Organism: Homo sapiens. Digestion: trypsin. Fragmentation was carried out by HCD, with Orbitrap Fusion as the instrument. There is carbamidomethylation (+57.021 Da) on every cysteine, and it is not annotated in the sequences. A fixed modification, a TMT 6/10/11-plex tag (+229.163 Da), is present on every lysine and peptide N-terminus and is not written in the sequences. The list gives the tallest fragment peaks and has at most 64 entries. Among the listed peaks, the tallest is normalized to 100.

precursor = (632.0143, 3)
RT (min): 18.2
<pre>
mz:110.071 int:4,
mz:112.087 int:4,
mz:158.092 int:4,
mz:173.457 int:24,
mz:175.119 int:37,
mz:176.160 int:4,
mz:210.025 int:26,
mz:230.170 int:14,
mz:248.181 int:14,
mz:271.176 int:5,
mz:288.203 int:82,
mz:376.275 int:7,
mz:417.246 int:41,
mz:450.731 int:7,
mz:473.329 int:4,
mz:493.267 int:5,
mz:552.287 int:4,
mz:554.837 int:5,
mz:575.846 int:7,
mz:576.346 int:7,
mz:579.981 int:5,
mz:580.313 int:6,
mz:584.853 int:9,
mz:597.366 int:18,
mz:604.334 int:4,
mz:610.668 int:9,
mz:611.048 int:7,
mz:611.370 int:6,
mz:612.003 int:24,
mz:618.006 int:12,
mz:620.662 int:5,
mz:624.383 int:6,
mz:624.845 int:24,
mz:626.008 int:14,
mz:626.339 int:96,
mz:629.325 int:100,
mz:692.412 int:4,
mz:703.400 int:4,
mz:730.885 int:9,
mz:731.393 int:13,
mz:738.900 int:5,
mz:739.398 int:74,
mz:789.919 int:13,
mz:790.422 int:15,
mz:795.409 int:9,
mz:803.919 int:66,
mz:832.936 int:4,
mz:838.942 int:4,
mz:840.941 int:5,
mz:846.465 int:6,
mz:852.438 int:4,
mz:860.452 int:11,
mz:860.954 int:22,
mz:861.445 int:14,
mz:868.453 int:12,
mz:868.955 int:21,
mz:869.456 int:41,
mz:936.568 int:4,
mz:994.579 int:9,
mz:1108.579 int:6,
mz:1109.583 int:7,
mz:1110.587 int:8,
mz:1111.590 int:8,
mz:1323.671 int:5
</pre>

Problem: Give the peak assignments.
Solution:
y1	175.119
y2	288.203
y3	417.246
y5	629.325
y7^2+	450.731
b4	994.579
b5^2+	575.846
b8^2+	739.398
b9^2+	803.919
y1-NH3	158.092
y2-NH3	271.176
b6-NH3^2+	624.845
b8-NH3^2+	730.885
b9-NH3^2+	795.409
parent-H2O^3+	626.008
parent-NH3^3+	626.339
immonium R-NH3	112.087
cleaved tag	230.170
b5^2+ M+1	576.346
b8-NH3^2+ M+1	731.393

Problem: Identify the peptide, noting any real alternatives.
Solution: KFMERDPDELR - 0.99

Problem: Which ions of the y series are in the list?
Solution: y1, y2, y3, y5 and y7.